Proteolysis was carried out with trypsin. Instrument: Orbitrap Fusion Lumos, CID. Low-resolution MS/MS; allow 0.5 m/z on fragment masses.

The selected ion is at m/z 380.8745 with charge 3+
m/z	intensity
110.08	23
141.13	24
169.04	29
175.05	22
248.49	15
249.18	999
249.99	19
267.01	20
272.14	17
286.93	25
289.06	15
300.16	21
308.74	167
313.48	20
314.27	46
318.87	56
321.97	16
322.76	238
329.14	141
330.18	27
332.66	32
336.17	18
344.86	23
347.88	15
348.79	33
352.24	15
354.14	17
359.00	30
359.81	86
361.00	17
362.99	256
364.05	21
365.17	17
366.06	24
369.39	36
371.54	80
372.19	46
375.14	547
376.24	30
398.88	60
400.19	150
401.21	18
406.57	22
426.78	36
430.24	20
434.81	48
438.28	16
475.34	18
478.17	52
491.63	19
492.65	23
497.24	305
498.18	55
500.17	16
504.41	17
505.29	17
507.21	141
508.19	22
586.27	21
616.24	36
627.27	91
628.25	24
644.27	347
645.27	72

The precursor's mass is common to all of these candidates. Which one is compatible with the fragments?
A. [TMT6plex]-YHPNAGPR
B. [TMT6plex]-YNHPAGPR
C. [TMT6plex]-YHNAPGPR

Answer: B
Count the b and y ions that match: 10 for A, 13 for B and 10 for C.

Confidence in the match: secure, 99%
Marked peaks: immonium H 110.08, y1 175.05, y5^2 249.18, y6-H2O^2 308.74, b3^2 322.76, y3 329.14, y4 400.19, y4+i 401.21, y5 497.24, y5+i 498.18, b2 507.21, b2+i 508.19, b3-NH3 627.27, b3-NH3+i 628.25, b3 644.27, b3+i 645.27